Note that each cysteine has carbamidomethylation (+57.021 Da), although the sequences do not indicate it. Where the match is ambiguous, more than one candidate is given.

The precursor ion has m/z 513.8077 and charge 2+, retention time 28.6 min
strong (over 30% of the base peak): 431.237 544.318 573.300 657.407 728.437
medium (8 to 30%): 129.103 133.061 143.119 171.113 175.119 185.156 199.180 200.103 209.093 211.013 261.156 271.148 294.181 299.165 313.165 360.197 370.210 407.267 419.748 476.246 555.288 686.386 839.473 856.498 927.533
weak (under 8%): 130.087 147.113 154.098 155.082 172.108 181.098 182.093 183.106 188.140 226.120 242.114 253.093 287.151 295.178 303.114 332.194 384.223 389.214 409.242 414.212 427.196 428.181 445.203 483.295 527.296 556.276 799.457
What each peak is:
175.119  y1 +R
360.197  y3 +NA
431.237  y4 +A
544.318  y5 +I
657.407  y6 +I
728.437  y7 +A
856.498  y8 +Q
927.533  y9 +A
171.113  b2 +VA
370.210  b4 +QA
483.295  b5 +I
414.212  y4-NH3
527.296  y5-NH3
839.473  y8-NH3
143.119  a2
172.108  internal AQ-CO
200.103  internal AQ
384.223  internal AQAI
Peptide matches: {"VAQAIIANAR": 0.99}
Monoisotopic mass: 1025.5982 Da | Precursor error: +2.6 ppm | Intensity explained: 51% | Cleavages seen: 8 of 9 | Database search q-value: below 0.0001 | From protein: GlpR, glycerol-3-phosphate transcriptional regulator (glpR, Q57FH9) | Stretches of unproven order: N8-A9
Probably co-isolated: EPIIPSGANK/2 at m/z 513.29, with y1 147.113, y2 261.156, y3 332.194, y4 389.214, y5 476.246, y6 573.300, y7 686.386

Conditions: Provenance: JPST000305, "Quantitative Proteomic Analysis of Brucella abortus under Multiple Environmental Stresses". Sampled organism(s): Brucella abortus. Experimental condition: strain: 104-M; material: cells. Proteins were digested with trypsin. The instrument in this experiment was Q Exactive.